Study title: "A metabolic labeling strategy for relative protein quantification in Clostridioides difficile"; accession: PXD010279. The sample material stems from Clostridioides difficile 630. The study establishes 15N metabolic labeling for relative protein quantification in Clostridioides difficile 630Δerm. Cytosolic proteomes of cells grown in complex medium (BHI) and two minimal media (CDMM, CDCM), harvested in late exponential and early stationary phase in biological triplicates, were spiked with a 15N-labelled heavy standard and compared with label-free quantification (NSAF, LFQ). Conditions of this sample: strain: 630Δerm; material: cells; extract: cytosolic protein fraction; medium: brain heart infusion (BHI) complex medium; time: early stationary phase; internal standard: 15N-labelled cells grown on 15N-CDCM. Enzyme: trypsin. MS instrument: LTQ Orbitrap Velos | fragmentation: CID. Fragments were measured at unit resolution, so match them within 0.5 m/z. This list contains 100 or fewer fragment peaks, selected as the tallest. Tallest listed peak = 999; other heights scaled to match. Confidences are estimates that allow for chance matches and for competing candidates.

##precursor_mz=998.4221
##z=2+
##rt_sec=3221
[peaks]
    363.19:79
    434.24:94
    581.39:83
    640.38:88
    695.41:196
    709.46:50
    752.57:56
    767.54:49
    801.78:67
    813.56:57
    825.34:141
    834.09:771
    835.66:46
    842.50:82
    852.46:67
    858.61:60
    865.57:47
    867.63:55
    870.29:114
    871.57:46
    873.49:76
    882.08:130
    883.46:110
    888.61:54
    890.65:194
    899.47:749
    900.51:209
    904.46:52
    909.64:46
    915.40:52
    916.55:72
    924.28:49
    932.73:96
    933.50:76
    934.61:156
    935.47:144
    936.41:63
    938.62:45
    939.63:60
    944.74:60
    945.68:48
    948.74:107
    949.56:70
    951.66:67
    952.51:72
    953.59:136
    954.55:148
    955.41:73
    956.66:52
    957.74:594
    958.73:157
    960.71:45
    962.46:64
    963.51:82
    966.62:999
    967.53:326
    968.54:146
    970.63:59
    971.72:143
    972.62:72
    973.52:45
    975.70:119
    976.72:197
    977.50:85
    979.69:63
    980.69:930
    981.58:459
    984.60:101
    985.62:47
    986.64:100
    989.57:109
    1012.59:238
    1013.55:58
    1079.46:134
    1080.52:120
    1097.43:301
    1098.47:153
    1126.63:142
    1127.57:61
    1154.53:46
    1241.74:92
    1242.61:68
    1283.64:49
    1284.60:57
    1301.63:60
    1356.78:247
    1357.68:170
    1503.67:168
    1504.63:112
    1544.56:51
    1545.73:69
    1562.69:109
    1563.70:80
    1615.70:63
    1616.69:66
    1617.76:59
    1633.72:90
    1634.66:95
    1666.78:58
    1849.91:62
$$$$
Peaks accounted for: 363.19 -> y3, 434.24 -> y4, 581.39 -> y5, 695.41 -> y6, 842.50 -> y7, 899.47 -> y8, 1012.59 -> y9, 1126.63 -> y10, 1241.74 -> y11, 1356.78 -> y12, 1503.67 -> y13, 752.57 -> y13^2, 1666.78 -> y14, 834.09 -> y14^2, 890.65 -> y15^2, 640.38 -> b5, 870.29 -> b7, 1097.43 -> b9, 1154.53 -> b10, 1301.63 -> b11, 1562.69 -> b13, 1633.72 -> b14, 1849.91 -> b16, 852.46 -> b7-H2O, 1079.46 -> b9-H2O, 1283.64 -> b11-H2O, 1284.60 -> b11-NH3, 1545.73 -> b13-NH3, 1615.70 -> b14-H2O, 989.57 -> precursor-H2O^2, 900.51 -> y8 M+1, 1013.55 -> y9 M+1, 1098.47 -> b9 M+1, 1127.57 -> y10 M+1, 1242.61 -> y11 M+1, 1357.68 -> y12 M+1, 1504.63 -> y13 M+1, 1563.70 -> b13 M+1, 1634.66 -> b14 M+1
Sequence: DTIYM[+15.9949]DDNLGM[+15.9949]NFASEK 99%
Modified residues: oxidation on M5 and oxidation on M11
Calculated monoisotopic mass: 1994.8238 Da
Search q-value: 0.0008
Protein match: Uncharacterized protein (CD630_05890, Q189D4)
Position in protein: 541-557
Neutral mass: 1994.830 Da
Residues the ladder does not order: D1-T2, S15-E16